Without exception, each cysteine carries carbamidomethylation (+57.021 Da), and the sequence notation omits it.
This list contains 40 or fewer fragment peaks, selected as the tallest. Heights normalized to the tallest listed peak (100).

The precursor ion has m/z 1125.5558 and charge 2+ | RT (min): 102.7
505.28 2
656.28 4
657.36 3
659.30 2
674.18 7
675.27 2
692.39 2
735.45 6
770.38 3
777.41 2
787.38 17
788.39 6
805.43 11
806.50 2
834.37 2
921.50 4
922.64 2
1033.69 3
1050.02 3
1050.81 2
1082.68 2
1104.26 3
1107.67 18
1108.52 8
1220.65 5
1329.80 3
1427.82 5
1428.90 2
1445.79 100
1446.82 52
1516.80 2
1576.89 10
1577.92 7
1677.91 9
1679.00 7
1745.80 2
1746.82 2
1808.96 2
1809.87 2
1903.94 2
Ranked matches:
- AIEQMTMPQLGESVTEGTISK (prob. 0.99)
Mods: none
Calculated mass: 2249.0919 Da
Precursor mass error: +2.3 ppm
Share of listed intensity explained: 87%
Taxon: Bacillus subtilis
Ion assignments:
- y14, 1445.79
- y14 M+1, 1446.82
- y11, 1107.67
- b7-H2O, 787.38
- b7, 805.43
- y15, 1576.89
- y16, 1677.91
- y11 M+1, 1108.52
- y15 M+1, 1577.92
- y16 M+1, 1679.00
- y7, 735.45
- y14-H2O, 1427.82
- y12, 1220.65
- y9, 921.50
- b6-H2O, 656.28
- b12, 1329.80
- y8, 834.37
- y14-H2O M+1, 1428.90
- b18, 1903.94
- y17, 1808.96
- y9 M+1, 922.64
- y5, 505.28
- a7, 777.41
- b7 M+1, 806.50
- y17 M+1, 1809.87
- b16, 1745.80

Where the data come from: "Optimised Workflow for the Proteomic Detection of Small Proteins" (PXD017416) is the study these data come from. The biological source of the sample is Bacillus subtilis subsp. subtilis str. 168. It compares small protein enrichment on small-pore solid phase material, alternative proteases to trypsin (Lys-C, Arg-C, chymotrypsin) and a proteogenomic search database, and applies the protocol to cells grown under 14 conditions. Protease used: trypsin. The spectra were recorded with CID fragmentation. Fragment m/z values are accurate only to about 0.5.